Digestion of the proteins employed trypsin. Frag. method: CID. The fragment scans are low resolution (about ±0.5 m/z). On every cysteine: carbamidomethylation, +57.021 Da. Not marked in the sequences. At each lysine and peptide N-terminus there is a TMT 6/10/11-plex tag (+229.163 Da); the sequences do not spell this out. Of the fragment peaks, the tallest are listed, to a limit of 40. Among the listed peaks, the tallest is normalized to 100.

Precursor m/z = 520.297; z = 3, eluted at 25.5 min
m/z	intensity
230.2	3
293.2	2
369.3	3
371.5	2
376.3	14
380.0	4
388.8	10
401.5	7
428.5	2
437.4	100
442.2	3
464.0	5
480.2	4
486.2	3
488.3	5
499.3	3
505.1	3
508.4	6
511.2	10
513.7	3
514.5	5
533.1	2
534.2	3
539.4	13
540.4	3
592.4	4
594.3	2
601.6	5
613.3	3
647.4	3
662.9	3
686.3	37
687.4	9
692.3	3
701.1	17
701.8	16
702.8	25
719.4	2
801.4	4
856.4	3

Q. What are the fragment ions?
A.
| m/z | ion |
|---|---|
| 376.3 | y_1+ +K |
| 539.4 | y_2+ +Y |
| 686.3 | y_3+ +F |
| 801.4 | y_4+ +D |
| 401.5 | y_4++ |
| 437.4 | b_5++ |
| 511.2 | b_6++ +F |
| 592.4 | b_7++ +Y |
| 613.3 | b_3-NH3+ |
| 540.4 | y_2+ iso1 |
| 687.4 | y_3+ iso1 |

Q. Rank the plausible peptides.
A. RPFQDFYK
Conf.: firm

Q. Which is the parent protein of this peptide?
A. Unconventional myosin-X (MYO10, Q9HD67), residues 677 to 684.

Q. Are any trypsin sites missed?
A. No.